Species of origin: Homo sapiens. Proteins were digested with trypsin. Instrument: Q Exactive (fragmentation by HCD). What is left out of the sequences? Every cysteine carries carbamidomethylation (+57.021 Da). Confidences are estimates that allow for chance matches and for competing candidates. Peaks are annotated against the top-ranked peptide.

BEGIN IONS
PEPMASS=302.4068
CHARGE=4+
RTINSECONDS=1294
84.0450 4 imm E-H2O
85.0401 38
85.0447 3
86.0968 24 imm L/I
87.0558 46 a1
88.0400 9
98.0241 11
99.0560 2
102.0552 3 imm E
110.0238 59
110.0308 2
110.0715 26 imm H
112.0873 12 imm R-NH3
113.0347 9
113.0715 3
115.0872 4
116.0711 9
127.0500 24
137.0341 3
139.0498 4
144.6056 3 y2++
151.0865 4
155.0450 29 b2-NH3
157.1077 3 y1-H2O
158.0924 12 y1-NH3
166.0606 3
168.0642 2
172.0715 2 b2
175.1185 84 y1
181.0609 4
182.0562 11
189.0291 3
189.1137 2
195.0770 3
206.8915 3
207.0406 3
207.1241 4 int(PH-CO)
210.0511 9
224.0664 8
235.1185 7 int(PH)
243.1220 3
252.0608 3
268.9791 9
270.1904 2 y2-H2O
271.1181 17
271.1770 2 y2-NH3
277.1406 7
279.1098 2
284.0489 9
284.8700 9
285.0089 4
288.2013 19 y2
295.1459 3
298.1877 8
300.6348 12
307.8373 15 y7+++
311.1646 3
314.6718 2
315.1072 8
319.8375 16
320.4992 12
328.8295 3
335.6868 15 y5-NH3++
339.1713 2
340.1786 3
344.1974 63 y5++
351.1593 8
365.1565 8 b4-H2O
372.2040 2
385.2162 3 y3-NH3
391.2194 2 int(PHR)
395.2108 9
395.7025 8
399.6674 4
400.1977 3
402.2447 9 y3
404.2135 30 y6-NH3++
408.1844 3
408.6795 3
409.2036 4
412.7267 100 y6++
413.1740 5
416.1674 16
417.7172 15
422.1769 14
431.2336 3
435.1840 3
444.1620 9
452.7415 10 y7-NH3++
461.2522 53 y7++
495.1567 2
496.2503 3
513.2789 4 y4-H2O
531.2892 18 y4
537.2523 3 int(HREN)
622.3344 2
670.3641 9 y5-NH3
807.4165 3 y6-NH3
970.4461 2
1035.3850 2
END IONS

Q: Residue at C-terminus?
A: The residue is arginine (R).

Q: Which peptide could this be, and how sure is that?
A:
1. NGNPHRENLR (99%)

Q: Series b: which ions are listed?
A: b2.

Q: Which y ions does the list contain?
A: y1, y2, y3, y4, y5, y6 and y7.

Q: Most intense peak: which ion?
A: m/z 412.7267: y6++, the last 6 residues (HRENLR), charge 2+.